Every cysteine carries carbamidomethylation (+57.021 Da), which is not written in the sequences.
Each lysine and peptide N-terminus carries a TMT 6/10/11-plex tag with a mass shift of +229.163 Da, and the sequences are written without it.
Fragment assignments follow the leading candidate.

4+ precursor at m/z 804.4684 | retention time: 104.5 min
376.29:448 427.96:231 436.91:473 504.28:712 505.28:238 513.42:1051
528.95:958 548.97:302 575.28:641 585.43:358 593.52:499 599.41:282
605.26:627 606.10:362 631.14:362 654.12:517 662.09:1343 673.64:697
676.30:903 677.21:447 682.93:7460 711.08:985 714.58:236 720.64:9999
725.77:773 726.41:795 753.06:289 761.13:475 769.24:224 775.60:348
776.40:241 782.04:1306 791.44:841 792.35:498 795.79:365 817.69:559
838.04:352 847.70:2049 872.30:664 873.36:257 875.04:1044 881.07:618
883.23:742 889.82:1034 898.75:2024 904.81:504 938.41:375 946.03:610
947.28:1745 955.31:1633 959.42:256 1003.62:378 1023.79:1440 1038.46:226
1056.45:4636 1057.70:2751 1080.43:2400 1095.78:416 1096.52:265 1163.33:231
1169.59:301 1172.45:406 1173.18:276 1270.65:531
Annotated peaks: 376.29 y1 +K; 504.28 y2 +Q; 575.28 y3 +A; 676.30 y4 +T; 872.30 y6 +PV; 959.42 y7 +S; 1056.45 y8 +P; 528.95 y8++; 1169.59 y9 +L; 1003.62 y16++; 513.42 b7++; 1096.52 b8 +A; 662.09 b10++ +LL; 791.44 b12++ +QM; 847.70 b13++ +I; 955.31 b15++ +TI; 1023.79 b16++ +H; 682.93 b16+++; 1080.43 b17++ +L; 720.64 b17+++; 1038.46 y8-H2O; 889.82 b14-NH3++ or b14-H2O++; 947.28 y15++ or b24+++; 505.28 y2 isotope; 677.21 y4 isotope; 873.36 y6 isotope
Peptide: RWLPAGDALLQMITIHLPSPVTAQK
Estimated probability: 99%
Close rivals: none close
Elemental formula: C142[13C]8H246N36[15N]2O37S
Mass error: -0.7 ppm
Backbone bonds with an ion: 15 of 24
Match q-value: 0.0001
Protein match: Elongation factor 2 (Eef2, P58252)
Residues the ladder does not order: R1-D7, Q11-M12, T14-I15, P20-V21

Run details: organism=Mus musculus. Lysates acetone precipitated, reduced, alkylated, trypsin digested, TMT labelled and mixed, high pH reversed-phase fractionated into 24 concatenated fractions; nanoLC C18 on Orbitrap Fusion Lumos in SPS-MS3 mode. The protease used was trypsin. Fragmentation: CID. MS2 resolution: low (0.5 m/z tolerance).